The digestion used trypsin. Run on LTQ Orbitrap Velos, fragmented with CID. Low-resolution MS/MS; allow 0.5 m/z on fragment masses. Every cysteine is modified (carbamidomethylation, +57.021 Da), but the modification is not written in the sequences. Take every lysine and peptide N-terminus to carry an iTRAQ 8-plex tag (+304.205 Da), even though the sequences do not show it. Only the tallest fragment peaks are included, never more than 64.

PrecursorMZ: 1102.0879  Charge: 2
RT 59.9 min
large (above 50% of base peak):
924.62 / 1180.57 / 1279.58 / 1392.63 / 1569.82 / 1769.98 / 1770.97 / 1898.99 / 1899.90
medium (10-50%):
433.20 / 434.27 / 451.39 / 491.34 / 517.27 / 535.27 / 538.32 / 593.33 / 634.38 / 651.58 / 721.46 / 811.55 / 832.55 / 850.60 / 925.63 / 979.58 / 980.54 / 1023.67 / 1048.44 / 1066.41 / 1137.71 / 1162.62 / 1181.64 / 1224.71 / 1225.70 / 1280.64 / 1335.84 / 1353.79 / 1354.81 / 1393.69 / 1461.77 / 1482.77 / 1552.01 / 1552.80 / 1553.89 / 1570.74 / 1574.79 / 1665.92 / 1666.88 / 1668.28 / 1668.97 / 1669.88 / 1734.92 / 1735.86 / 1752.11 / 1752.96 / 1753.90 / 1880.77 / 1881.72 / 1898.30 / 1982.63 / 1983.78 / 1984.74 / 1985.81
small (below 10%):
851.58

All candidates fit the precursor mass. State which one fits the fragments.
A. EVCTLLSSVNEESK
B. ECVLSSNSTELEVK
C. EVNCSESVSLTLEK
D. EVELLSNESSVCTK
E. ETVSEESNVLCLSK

Answer: E, ETVSEESNVLCLSK. Per candidate, the matched b and y ions number 6 for A, 6 for B, 6 for C, 6 for D and 26 for E.

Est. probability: 0.99
Ions assigned: b1 = 434.27; y1 = 451.39; b2-H2O = 517.27; b2 = 535.27; y2 = 538.32; b3 = 634.38; y3 = 651.58; b4 = 721.46; y4 = 811.55; b5-H2O = 832.55; b5 = 850.60; b5+i = 851.58; y5 = 924.62; y5+i = 925.63; b6 = 979.58; b6+i = 980.54; y6 = 1023.67; b7 = 1066.41; y7 = 1137.71; b8-H2O = 1162.62; b8 = 1180.57; b8+i = 1181.64; y8 = 1224.71; y8+i = 1225.70; b9 = 1279.58; b9+i = 1280.64; y9-H2O = 1335.84; y9 = 1353.79; y9+i = 1354.81; b10 = 1392.63; b10+i = 1393.69; y10 = 1482.77; b11 = 1552.80; b11+i = 1553.89; y11 = 1569.82; y11+i = 1570.74; b12 = 1665.92; b12+i = 1666.88; y12 = 1668.97; y12+i = 1669.88; b13-H2O = 1734.92; b13 = 1752.96; b13+i = 1753.90; y13 = 1769.98; y13+i = 1770.97